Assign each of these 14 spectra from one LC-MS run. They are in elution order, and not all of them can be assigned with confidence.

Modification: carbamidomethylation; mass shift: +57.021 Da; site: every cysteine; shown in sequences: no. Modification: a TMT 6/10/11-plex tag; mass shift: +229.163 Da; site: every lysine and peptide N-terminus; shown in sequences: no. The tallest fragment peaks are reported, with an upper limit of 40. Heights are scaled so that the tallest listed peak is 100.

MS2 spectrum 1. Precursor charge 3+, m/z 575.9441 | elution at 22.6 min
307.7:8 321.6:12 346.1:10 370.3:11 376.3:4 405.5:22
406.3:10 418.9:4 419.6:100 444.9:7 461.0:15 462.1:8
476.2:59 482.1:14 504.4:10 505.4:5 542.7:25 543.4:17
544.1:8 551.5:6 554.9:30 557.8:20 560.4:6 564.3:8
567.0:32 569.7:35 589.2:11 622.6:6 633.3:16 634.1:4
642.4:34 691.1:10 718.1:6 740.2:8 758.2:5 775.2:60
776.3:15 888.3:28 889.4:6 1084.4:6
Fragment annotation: b3(2+) 321.6; y3 346.1; b4(2+) 370.3; b5(2+) 419.6; y8(2+) 444.9; y4 461.0; b6(2+) 476.2; b2 482.1; y10(2+) 542.7; b8-H2O(2+) 560.4; b8(2+) 569.7; y5 589.2; y11(2+) 622.6; b9(2+) 633.3; y12(2+) or b10(2+) 691.1; y6 718.1; y7-NH3 758.2; y7 775.2; y8 888.3; y8+i 889.4; y10 1084.4
Likeliest peptide: DHCPVLGEQN(+0.98)GNR 0.90; else DHCPVLGEQNGN(+0.98)R 0.05
Monoisotopic mass: 1724.8103 Da
Precursor error: +0.1 ppm
Intensity explained: 64%
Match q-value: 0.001
Precursor neutral mass: 1724.810 Da

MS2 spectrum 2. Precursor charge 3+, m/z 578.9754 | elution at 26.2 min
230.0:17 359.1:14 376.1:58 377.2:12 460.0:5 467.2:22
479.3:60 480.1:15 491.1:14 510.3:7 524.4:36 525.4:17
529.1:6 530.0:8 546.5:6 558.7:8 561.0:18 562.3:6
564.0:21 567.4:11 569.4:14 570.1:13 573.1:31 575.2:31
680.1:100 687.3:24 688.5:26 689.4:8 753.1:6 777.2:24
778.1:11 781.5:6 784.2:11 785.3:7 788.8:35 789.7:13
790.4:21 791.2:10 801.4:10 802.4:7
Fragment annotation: b1 359.1; y1 376.1; y1+i 377.2; b6(2+) 467.2; y6(2+) 479.3; b7(2+) 524.4; b3 575.2; b10(2+) 680.1; y4 687.3; y10(2+) 688.5; b5 777.2; b5+i 778.1; y5 801.4
Likeliest peptide: ETDSDRNPVDK with an M+1 precursor 0.99
Monoisotopic mass: 1732.8997 Da
Intensity explained: 56%
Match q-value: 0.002
Taxon: Mus musculus
Precursor neutral mass: 1733.904 Da (M+1 peak)

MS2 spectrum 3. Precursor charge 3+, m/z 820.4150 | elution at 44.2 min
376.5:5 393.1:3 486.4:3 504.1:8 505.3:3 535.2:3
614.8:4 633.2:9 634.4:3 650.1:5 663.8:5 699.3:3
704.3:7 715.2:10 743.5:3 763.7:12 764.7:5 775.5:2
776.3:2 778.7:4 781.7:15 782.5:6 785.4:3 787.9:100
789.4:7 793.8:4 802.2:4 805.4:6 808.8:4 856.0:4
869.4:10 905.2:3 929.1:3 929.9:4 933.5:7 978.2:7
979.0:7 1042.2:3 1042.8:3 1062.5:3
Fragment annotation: y3 504.1; y3+i 505.3; b5(2+) 535.2; b8-H3PO4(2+) 614.8; y4 633.2; b8(2+) 663.8; y5 704.3; b10-H3PO4(2+) 715.2; b11-H3PO4(2+) 743.5; b10(2+) 763.7; b3-H3PO4 785.4; precursor-H3PO4(3+) 787.9; y6 805.4; b13-H2O(2+) 869.4; y8 933.5; y9 1062.5
Likeliest peptide: KES(+79.97)GEGAEAEGATAEGAK 0.95
Monoisotopic mass: 2458.2197 Da
Precursor error: +1.4 ppm
Intensity explained: 64%
Taxon: Mus musculus
Precursor neutral mass: 2458.223 Da

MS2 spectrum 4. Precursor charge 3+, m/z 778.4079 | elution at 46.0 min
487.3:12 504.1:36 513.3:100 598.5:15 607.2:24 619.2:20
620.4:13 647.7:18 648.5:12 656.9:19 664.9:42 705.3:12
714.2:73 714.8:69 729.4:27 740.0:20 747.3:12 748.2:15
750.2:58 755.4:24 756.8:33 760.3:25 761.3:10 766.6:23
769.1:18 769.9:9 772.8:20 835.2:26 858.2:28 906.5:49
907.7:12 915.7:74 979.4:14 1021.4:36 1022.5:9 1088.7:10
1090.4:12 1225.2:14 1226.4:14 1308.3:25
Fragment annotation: y2 504.1; b7(2+) 513.3; b9(2+) 607.2; y3 619.2; b10-H2O(2+) 647.7; b10(2+) 656.9; b11-H2O(2+) 705.3; b11(2+) 714.2; y4 748.2; b12(2+) 750.2; y5 835.2; b14(2+) 858.2; y6 906.5; b15(2+) 915.7; b16(2+) 979.4; y7 1021.4; y7+i 1022.5; y10 1308.3
Likeliest peptide: RPEAVQN(+0.98)TSVDASEDQK 0.80; else RPEAVQ(+0.98)NTSVDASEDQK 0.10
Precursor neutral mass: 2332.202 Da

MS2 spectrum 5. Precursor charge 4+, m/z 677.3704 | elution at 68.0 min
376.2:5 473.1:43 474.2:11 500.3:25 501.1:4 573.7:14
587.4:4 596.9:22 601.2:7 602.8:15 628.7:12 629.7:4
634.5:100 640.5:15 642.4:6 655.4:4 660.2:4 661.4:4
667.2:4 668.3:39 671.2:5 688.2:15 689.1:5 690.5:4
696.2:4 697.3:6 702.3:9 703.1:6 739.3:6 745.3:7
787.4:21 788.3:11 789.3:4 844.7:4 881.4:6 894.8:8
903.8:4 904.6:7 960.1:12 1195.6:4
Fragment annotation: y3 376.2; y4 473.1; y4+i 474.2; b5(2+) 500.3; y5 601.2; y6-NH3 671.2; y6 688.2; y6+i 689.1; y7 787.4; y7+i 788.3; b13(2+) 903.8; b14(2+) 960.1
Likeliest peptide: SKPVEPPPEQNGSIVSQPNSR with an M+1 precursor 0.70; else SKPVEPPPEQN(+0.98)GSIVSQPNSR 0.20
Taxon: Mus musculus
Precursor neutral mass: 2705.452 Da (M+1 peak)

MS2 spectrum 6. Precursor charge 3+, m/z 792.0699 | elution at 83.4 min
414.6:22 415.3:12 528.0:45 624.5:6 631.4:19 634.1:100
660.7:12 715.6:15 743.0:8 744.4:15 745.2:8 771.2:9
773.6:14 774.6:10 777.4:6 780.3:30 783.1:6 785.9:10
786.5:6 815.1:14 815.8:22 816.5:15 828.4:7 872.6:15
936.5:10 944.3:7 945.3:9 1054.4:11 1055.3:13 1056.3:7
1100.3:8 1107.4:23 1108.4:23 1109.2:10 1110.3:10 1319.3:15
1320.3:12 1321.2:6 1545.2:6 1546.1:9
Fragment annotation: b5(2+) 414.6; b7(2+) 528.0; b9-H2O(2+) 624.5; y5 631.4; b9(2+) 634.1; y11(2+) 660.7; b10(2+) or y12-H2O(2+) 715.6; y6 744.4; b11-NH3(2+) or b11-H2O(2+) 771.2; y13(2+) 773.6; b11(2+) 780.3; precursor-H2O(3+) 785.9; b12(2+) 815.8; b5 828.4; y8 944.3; b7 1054.4; b17(2+) 1100.3; y9 1107.4; y11 1319.3; y11+i 1320.3
Likeliest peptide: RPSEEPEPDYEAIQTLNR with an M+1 precursor 0.90
Monoisotopic mass: 2372.1811 Da
Intensity explained: 66%
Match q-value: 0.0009
Precursor neutral mass: 2373.188 Da (M+1 peak)

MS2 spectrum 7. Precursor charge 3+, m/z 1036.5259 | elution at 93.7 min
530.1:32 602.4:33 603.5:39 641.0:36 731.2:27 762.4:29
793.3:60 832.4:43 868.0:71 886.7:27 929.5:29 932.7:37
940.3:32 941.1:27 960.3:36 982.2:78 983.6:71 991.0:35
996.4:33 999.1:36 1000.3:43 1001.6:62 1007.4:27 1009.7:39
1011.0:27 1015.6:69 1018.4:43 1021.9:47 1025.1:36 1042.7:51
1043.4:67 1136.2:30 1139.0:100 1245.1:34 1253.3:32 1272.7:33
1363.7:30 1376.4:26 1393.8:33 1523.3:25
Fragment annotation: y3 602.4; y4 731.2; y12(2+) 793.3; y5 832.4; b7 996.4; y7 1042.7; b21(2+) 1253.3; b11 1393.8
Likeliest peptide: ITNHEDGSPVNEPNETTPLTEPEK with an M+1 precursor 0.70; else ITN(+0.98)HEDGSPVNEPNETTPLTEPEK 0.10; else ITNHEDGSPVN(+0.98)EPNETTPLTEPEK 0.05
Taxon: Mus musculus
Precursor neutral mass: 3106.556 Da (M+1 peak)

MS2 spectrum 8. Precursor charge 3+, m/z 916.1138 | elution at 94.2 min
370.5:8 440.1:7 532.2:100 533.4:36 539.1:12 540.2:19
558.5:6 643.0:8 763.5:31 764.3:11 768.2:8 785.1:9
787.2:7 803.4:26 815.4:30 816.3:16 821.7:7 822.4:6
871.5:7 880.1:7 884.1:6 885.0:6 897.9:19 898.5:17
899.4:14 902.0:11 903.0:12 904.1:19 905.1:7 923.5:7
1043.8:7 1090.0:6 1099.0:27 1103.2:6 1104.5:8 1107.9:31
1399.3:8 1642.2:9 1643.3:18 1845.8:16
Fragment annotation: y4 532.2; y4+i 533.4; b11(2+) 643.0; b14-H2O(2+) 763.5; b6 815.4; b6+i 816.3; b20(2+) 1043.8; b21-H2O(2+) or b21-NH3(2+) 1099.0; b21(2+) 1107.9
Likeliest peptide: NVEGDAPGSDLSTAVDSPGSQPPYR with an M+1 precursor 0.40; else N(+0.98)VEGDAPGSDLSTAVDSPGSQPPYR 0.20
Precursor neutral mass: 2745.320 Da (M+1 peak)

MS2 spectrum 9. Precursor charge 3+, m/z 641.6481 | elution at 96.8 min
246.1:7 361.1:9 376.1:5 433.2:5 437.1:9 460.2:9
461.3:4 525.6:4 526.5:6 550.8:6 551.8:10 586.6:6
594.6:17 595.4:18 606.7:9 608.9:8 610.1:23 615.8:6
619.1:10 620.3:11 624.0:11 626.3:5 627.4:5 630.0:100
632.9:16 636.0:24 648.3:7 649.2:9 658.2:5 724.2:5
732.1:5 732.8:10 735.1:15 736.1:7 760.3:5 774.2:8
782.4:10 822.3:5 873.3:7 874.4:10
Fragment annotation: y2 246.1; y3 361.1; y4 460.2; y10(2+) 525.6; b9(2+) 594.6; y6 648.3; b12(2+) 732.8; b5 760.3; y8 822.3; b6 873.3
Likeliest peptide: INMN(+0.98)GINNSSGMVDAR 0.80; else IN(+0.98)MNGINNSSGMVDAR 0.15
Precursor neutral mass: 1921.922 Da

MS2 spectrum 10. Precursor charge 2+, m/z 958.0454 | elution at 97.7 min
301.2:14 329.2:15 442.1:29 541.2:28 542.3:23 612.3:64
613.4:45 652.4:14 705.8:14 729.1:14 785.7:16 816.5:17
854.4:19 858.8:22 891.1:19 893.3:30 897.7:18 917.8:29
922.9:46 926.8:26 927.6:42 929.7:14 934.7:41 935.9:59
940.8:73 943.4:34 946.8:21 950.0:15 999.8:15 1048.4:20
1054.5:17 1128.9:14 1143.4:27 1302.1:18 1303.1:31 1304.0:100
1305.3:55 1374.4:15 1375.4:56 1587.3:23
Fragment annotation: none made
Likeliest peptide: no reliable match
Precursor neutral mass: 1914.076 Da

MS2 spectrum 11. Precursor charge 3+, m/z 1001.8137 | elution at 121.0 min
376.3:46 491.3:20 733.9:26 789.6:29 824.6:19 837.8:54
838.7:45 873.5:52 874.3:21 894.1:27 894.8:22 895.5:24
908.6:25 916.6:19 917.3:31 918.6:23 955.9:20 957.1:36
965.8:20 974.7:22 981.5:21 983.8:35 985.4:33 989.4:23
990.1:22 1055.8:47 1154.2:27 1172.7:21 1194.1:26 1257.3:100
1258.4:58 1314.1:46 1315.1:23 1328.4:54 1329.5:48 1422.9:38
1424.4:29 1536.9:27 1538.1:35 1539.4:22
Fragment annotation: y1 376.3; y2 491.3; b12(2+) 837.8; b13(2+) 873.5; y5 894.1; b14(2+) 916.6; b6 917.3; y6-H2O or b15-H2O(2+) 989.4; y17(2+) 1172.7; y8 1257.3; y8+i 1258.4; b20(2+) 1314.1; y9 1328.4; y9+i 1329.5
Likeliest peptide: EEGLMQSCNQMHASYLFQQDK with an M+1 precursor 0.95
Monoisotopic mass: 3001.4138 Da
Intensity explained: 46%
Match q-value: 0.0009
Taxon: Mus musculus
Precursor neutral mass: 3002.419 Da (M+1 peak)

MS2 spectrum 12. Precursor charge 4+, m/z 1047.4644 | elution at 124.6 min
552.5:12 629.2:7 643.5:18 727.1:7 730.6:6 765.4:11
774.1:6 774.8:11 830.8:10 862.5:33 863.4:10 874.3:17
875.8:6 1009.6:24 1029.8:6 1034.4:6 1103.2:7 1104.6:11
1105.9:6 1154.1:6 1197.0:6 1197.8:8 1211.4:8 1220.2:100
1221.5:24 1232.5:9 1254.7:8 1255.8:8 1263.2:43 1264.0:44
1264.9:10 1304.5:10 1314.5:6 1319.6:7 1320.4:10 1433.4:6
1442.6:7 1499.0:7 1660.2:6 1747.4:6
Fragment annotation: b9(2+) 552.5; b5 629.2; y13(2+) 727.1; b6 730.6; y16(2+) 862.5; y22-H2O(2+) or y22-NH3(2+) 1211.4; y22(2+) 1220.2; b21(2+) 1232.5; y23(2+) 1264.0; y24(2+) 1320.4; y27(2+) 1499.0
Likeliest peptide: AASGITNQMSIDELSPCEEEAPSSPAEDEHNQNGNLD with an M+1 precursor 0.80; else AASGITNQMSIDELSPCEEEAPSSPAEDEHNQN(+0.98)GNLD 0.05
Taxon: Mus musculus
Precursor neutral mass: 4185.828 Da (M+1 peak)

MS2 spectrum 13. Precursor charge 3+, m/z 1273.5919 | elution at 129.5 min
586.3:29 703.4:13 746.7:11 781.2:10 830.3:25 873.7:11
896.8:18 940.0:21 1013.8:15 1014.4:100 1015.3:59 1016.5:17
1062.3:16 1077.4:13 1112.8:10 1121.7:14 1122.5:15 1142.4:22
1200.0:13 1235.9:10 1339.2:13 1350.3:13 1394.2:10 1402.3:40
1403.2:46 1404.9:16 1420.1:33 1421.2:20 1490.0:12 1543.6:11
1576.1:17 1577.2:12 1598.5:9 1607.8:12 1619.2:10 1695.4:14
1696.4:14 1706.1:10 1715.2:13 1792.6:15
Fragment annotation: y5 586.3; b6 830.3; y17(2+) 896.8; b18(2+) 1013.8; y9 1014.4; y9+i 1015.3; y20(2+) 1062.3; y21(2+) or b21-H2O(2+) 1112.8; b21(2+) 1121.7; y10 1142.4; b26(2+) or y12 1402.3; b30-H2O(2+) 1607.8; b32(2+) 1715.2
Likeliest peptide: GGEELDGFEGEASSTSMISGASSPYQPTTEPVSQR with an M+1 precursor 0.90
Monoisotopic mass: 3816.7475 Da
Intensity explained: 48%
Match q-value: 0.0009
Taxon: Mus musculus
Precursor neutral mass: 3817.754 Da (M+1 peak)

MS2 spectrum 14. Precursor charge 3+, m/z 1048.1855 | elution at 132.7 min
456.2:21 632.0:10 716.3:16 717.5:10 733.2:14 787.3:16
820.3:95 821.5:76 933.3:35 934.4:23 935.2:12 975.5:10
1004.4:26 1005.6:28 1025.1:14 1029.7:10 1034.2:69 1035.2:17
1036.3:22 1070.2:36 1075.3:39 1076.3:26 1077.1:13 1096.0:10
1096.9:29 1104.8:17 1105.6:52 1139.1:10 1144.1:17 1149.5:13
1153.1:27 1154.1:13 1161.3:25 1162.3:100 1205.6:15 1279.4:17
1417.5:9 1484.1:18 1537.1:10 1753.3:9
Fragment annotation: b2 456.2; y5 632.0; b4 716.3; y6 733.2; b5 787.3; y7 820.3; y8 933.3; y8+i 934.4; b7 975.5; y9 1004.4; b18-H2O(2+) 1025.1; b18(2+) 1034.2; y10 1075.3; y10+i 1076.3; b20-H2O(2+) 1096.0; b20(2+) 1104.8; b9 1149.5; b21(2+) 1161.3; b22(2+) 1205.6; y13 1417.5; b27(2+) 1484.1
Likeliest peptide: ILPYASTSSEGSNSTDNIAALSTEQEAR with an M+1 precursor 0.75; else ILPYASTSSEGSN(+0.98)STDNIAALSTEQEAR 0.10
Taxon: Mus musculus
Precursor neutral mass: 3141.535 Da (M+1 peak)

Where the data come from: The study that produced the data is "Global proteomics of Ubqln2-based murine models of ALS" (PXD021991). The study's record names Homo sapiens and Mus musculus. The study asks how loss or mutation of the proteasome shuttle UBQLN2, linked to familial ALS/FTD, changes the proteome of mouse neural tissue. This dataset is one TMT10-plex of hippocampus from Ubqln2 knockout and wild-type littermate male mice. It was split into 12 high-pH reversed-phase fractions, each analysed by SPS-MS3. Urea lysis, reduction/alkylation, methanol-chloroform precipitation, LysC/trypsin digestion, TMT10-plex labelling, basic-pH reversed-phase fractionation (12 fractions), nanoLC C18 with SPS-MS3 on an Orbitrap Fusion. The protein sample was treated with trypsin for digestion. Acquired with CID fragmentation. Low-resolution MS/MS; allow 0.5 m/z on fragment masses.